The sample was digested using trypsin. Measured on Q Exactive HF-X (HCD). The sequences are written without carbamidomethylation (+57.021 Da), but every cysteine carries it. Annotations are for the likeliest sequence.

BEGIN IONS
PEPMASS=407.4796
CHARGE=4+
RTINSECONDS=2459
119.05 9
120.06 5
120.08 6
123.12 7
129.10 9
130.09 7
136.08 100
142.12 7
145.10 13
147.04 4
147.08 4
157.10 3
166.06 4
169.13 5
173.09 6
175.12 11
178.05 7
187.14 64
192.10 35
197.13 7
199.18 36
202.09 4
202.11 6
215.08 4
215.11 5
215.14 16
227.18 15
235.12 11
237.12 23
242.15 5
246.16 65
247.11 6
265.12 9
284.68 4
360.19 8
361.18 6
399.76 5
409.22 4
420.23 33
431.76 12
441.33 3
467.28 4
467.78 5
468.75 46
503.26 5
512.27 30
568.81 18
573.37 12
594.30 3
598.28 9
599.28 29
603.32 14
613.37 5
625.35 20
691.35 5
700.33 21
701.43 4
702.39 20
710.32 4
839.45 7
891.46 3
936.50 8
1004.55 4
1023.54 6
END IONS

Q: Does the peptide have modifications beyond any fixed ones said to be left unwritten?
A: No reportable modification.

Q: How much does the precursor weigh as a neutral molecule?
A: A neutral mass of 1625.889 Da follows from (m/z − 1.00728) × 4.

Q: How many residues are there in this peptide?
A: Residue count: 14.

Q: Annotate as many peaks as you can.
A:
| m/z | ion |
|---|---|
| 175.12 | y1 |
| 246.16 | y2 |
| 361.18 | y3 |
| 603.32 | y5 |
| 702.39 | y6 |
| 839.45 | y7 |
| 420.23 | y7++ |
| 936.50 | y8 |
| 468.75 | y8++ |
| 1023.54 | y9 |
| 512.27 | y9++ |
| 568.81 | y10++ |
| 625.35 | y11++ |
| 265.12 | b2 |
| 503.26 | y9-H2O++ |
| 247.11 | b2-H2O |
| 360.19 | b3-H2O |
| 237.12 | a2 |
| 187.14 | int. TI-CO |
| 197.13 | int. TI-H2O |
| 199.18 | int. IL-CO |
| 215.14 | int. TI |
| 227.18 | int. IL |
| 235.12 | int. PH |
| 691.35 | int. PHVNKD |
| 136.08 | imm Y |

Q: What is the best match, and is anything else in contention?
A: YTILISPHVNKDAR
Chance of being right: 0.99
Alternatives: none close

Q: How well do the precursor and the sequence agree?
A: The mass error is +0.2 ppm, as the calculated m/z is 407.4795.

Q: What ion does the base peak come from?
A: The signal at m/z 136.08 corresponds to imm Y, namely the immonium ion of tyrosine.

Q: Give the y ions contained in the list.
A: y1, y2, y3, y5, y6, y7, y8, y9, y10 and y11.